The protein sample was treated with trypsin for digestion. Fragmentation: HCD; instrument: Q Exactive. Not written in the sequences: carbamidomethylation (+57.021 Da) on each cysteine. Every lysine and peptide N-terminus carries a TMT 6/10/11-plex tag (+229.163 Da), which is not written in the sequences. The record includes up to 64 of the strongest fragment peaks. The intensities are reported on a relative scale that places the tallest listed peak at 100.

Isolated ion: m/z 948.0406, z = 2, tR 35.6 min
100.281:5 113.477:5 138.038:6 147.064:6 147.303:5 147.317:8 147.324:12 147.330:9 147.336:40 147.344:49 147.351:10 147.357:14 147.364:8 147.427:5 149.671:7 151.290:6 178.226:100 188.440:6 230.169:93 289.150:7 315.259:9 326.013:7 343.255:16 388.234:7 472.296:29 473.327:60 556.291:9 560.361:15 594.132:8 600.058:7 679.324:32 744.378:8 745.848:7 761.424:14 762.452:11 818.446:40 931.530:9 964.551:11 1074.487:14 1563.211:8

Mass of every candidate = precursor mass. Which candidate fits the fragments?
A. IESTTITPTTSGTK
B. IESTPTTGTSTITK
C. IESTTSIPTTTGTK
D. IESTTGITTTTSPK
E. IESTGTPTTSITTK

D; IESTTGITTTTSPK. Matches among the b and y ions: 3 for A, 2 for B, 3 for C, 9 for D and 3 for E.

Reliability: 99%
Peak assignments:
m/z 230.169: cleaved tag
m/z 315.259: a1
m/z 343.255: b1
m/z 472.296: b2
m/z 473.327: y2
m/z 560.361: y3
m/z 761.424: b5
m/z 762.452: y5
m/z 818.446: b6
m/z 931.530: b7
m/z 964.551: y7